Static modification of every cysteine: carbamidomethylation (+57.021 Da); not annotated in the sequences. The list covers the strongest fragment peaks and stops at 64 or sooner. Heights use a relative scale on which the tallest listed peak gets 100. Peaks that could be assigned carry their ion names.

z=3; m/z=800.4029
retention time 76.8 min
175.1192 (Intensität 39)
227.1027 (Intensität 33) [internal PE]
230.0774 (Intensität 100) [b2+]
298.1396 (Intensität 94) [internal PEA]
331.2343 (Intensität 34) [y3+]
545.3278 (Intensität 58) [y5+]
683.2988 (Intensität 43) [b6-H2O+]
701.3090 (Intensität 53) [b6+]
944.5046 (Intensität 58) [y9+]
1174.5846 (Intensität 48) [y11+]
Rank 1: DNDDKLPEAVKTEVQGDVDALK [high, 90%]
Formula: C101H167N27O40
Monoisotopic mass: 2398.1864 Da
Mass error: +0.2 ppm
Intensity explained: 93%
Precursor neutral mass: 2398.187 Da
Order not shown by the fragments: D1-N2, D3-L6, P7-K11, T12-E13, V14-D17, V18-D19, A20-K22

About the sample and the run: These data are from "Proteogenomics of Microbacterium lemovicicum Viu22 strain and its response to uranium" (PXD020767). Source organism: Microbacterium sp. LEw-1055. The sample: strain: Viu22. Digestion was done with trypsin. Source instrument: Q Exactive HF.